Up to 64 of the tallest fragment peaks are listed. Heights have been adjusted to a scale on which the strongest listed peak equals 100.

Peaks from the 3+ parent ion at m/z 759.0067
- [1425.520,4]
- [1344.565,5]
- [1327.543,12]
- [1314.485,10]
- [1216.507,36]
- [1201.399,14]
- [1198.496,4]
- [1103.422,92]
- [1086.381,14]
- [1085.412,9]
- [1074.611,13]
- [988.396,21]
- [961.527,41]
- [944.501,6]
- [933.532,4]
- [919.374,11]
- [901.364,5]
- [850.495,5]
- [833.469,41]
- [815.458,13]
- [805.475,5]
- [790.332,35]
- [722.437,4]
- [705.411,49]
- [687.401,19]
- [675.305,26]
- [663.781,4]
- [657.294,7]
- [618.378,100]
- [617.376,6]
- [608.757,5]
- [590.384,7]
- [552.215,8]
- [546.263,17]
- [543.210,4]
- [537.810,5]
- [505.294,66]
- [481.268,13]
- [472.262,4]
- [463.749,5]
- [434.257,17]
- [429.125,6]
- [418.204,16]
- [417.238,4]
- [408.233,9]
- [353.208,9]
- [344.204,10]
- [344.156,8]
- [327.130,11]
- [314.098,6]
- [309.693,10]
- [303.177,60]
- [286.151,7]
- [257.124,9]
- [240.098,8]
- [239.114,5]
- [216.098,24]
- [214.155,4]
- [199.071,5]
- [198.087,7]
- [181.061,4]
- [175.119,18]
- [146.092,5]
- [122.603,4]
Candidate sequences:
1. (tmtpro)-EALSQQLDS(ph)EDEQDQR	secure, 99%
Formula: C82[13C]7H145N24[15N]2O41P
Cleavages seen: 15 of 15
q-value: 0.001
From protein: ADP-ribosylation factor-like protein 13B (Arl13b, Q640N2)
Location: 320-335
Protein's organism: Mus musculus
Stretches of unproven order: none
Fragment matches: 175.119 y1; 303.177 y2; 418.204 y3; 546.263 y4; 675.305 y5; 790.332 y6; 919.374 y7; 1086.381 y8; 1201.399 y9; 1314.485 y10; 434.257 b1; 505.294 b2; 618.378 b3; 705.411 b4; 833.469 b5; 961.527 b6; 1074.611 b7; 286.151 y2-NH3; 657.294 y5-H2O; 901.364 y7-H2O; 988.396 y8-H3PO4; 1103.422 y9-H3PO4; 552.215 y9-H3PO4^2+; 1216.507 y10-H3PO4; 608.757 y10-H3PO4^2+; 1344.565 y11-H3PO4; 1425.520 y11-NH3; 687.401 b4-H2O; 815.458 b5-H2O; 944.501 b6-NH3; 590.384 a3; 805.475 a5; 933.532 a6; 198.087 internal SQ-H2O; 216.098 internal SQ; 257.124 internal QQ; 344.156 internal SQQ

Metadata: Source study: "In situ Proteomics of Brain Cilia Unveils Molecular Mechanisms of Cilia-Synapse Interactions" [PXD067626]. In terms of species, the sample is from Mus musculus. Sample conditions: extract: streptavidin-enriched biotinylated proteins. Digestion protease: trypsin. These are HCD spectra.